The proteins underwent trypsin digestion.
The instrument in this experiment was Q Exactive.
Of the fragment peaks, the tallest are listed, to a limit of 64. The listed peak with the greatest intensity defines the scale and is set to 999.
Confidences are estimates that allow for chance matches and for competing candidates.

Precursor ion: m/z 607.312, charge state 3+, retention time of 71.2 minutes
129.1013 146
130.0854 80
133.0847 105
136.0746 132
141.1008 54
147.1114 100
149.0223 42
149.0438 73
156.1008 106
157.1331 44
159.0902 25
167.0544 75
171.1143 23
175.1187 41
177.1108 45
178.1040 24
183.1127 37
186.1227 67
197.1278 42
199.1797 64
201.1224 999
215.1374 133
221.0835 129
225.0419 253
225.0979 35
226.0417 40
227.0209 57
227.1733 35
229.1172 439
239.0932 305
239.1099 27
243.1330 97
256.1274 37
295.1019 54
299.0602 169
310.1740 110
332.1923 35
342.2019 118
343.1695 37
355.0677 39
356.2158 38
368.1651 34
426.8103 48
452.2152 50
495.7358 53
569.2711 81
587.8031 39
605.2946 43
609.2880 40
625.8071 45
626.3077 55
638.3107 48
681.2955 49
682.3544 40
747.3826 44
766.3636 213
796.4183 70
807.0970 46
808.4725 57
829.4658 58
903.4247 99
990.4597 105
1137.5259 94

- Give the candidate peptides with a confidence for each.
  {"DIVELLFSHGADVNYK": "99%"}

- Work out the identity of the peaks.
  129.1013 -> y1-18 | 130.0854 -> y1-17 | 136.0746 -> imm Y | 147.1114 -> y1 | 199.1797 -> internal-LL-28 | 201.1224 -> a2 | 215.1374 -> internal-EL-28 | 225.0979 -> internal-SH | 227.1733 -> internal-LL | 229.1172 -> b2 | 243.1330 -> internal-EL | 310.1740 -> y2 | 342.2019 -> internal-IVE | 356.2158 -> internal-ELL | 452.2152 -> y8^2+ | 495.7358 -> y9^2+ | 569.2711 -> y10^2+ | 625.8071 -> y11^2+ | 626.3077 -> y11^2+ isotope | 638.3107 -> y5 | 682.3544 -> y12^2+ | 766.3636 -> y7 | 796.4183 -> y14^2+ | 903.4247 -> y8 | 990.4597 -> y9 | 1137.5259 -> y10

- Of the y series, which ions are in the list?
  y1, y2, y5, y7, y8, y9, y10, y11, y12 and y14.

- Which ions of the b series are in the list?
  b2.

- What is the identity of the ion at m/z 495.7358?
  m/z 495.7358 corresponds to y9^2+, i.e. the last 9 residues (SHGADVNYK), charge 2+.